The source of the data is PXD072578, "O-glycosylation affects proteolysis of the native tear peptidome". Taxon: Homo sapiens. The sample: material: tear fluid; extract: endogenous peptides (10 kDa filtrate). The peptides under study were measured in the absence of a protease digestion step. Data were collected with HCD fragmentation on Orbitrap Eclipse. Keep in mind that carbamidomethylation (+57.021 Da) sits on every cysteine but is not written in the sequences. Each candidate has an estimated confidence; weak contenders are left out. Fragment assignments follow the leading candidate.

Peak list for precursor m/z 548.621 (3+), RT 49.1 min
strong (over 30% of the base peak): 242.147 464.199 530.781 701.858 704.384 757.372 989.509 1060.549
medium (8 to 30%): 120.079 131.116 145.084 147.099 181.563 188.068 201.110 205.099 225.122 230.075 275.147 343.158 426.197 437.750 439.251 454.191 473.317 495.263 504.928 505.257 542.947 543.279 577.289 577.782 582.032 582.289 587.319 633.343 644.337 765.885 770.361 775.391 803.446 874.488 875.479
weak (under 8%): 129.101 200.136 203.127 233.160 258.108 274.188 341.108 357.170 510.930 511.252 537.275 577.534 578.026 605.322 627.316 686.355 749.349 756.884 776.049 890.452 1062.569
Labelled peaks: y2 (274.188), y4 (473.317), y5 (633.343), y6 (704.384), y7 (803.446), y8 (874.488), y8(2+) (437.750), y9 (989.509), y9(2+) (495.263), y10 (1060.549), y10(2+) (530.781), y11(2+) (587.319), y12(2+) (644.337), y13(2+) (701.858), y14(2+) (765.885), b2 (242.147), b3 (357.170), b7 (770.361), y14-18(2+) (756.884), y14-17(2+) (757.372), b2-17 (225.122), b4-17 (454.191), prec-17(3+) (542.947), int(AK) (200.136), int(DN) (230.075), int(ADA) (258.108), int(DNI) (343.158), prec-17(3+)+i (543.279)
Leading candidate: LQDNIADAVACAKRV (high)
Molecular formula: C68H118N22O23S | Monoisotopic mass: 1642.8461 Da | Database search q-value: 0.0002 | Precursor neutral mass: 1642.841 Da | Order not fixed by the main ion series: A12-K13, R14-V15